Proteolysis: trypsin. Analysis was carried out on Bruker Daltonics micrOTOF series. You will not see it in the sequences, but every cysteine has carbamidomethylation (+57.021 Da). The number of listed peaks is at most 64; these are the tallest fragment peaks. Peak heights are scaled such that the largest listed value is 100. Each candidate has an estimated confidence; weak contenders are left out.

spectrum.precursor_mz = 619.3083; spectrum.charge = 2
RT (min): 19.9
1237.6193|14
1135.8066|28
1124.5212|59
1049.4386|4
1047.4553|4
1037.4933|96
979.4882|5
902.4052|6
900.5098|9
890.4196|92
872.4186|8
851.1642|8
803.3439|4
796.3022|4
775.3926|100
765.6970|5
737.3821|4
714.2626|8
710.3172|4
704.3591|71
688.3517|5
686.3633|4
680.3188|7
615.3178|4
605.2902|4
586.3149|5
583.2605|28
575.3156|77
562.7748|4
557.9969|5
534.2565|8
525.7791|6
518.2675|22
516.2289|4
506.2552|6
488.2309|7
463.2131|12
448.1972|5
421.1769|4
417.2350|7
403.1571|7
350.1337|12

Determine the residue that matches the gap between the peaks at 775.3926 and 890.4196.
That is a gap of 115.0270, so it matches aspartate (D) (residue mass 115.0269).

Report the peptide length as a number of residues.
Its length is 11 residues.

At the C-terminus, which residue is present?
R, that is, arginine.

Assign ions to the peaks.
* 350.1337 = internal SFD
* 463.2131 = b4
* 534.2565 = b5
* 575.3156 = y5
* 704.3591 = y6
* 775.3926 = y7
* 872.4186 = y8-H2O
* 890.4196 = y8
* 1037.4933 = y9
* 1124.5212 = y10

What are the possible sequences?
#1 LSFDAEGTIER [0.99]